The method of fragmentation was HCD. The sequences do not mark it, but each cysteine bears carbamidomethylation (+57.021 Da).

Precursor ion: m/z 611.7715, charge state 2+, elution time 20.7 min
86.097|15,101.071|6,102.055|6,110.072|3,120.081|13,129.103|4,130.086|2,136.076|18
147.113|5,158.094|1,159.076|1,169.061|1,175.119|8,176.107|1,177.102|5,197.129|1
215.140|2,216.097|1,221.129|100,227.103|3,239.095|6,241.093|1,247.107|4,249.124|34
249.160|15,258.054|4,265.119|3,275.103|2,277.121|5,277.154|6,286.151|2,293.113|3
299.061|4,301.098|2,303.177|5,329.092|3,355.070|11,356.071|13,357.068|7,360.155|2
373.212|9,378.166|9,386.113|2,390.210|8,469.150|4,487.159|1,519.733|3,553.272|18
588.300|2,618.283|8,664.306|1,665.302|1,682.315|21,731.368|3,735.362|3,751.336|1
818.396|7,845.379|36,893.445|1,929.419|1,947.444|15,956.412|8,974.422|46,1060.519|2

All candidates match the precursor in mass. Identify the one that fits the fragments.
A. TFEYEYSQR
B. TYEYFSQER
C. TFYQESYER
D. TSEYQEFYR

Choice A, TFEYEYSQR.

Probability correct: 99%
Peaks accounted for: y1 175.119, y2 303.177, y3 390.210, y4 553.272, y5 682.315, y6 845.379, y7 974.422, b2 249.124, b3 378.166, y1-NH3 158.094, y2-NH3 286.151, y5-H2O 664.306, y7-H2O 956.412, b3-H2O 360.155, a2 221.129, SQ internal 216.097, EY-CO internal 265.119, EY-H2O internal 275.103, FE internal 277.121, EY internal 293.113, imm Q 101.071, imm E 102.055, imm F 120.081, imm Y 136.076